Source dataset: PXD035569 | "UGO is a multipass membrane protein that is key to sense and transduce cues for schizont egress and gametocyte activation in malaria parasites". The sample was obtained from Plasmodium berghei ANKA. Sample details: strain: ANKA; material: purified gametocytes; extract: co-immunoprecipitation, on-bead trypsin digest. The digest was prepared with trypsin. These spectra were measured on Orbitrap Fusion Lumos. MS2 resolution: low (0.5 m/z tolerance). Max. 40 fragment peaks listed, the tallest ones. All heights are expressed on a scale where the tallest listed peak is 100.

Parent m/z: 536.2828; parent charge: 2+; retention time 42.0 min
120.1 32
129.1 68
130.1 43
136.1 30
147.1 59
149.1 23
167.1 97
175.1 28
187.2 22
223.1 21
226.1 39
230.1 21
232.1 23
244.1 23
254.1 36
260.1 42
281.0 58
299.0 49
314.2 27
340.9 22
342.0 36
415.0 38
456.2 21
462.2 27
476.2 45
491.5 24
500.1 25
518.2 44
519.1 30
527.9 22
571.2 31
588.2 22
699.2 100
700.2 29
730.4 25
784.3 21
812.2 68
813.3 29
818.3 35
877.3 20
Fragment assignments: 147.1: y1, 260.1: y2, 730.4: y6, 877.3: y7, 342.0: b2, 456.2: b3, 571.2: b4, 699.2: b5, 812.2: b6, 129.1: y1-18, 167.1: a1, 314.2: a2, 120.1: immonium F, 700.2: b5 iso1, 813.3: b6 iso1
ID: H(+57.02)FNDQILK
Assignment confidence: 80%
Not ruled out: (+57.02)-HFNDQILK (10%)
The doubt is over which residue is modified.
Species: Plasmodium berghei
Measured neutral mass: 1070.551 Da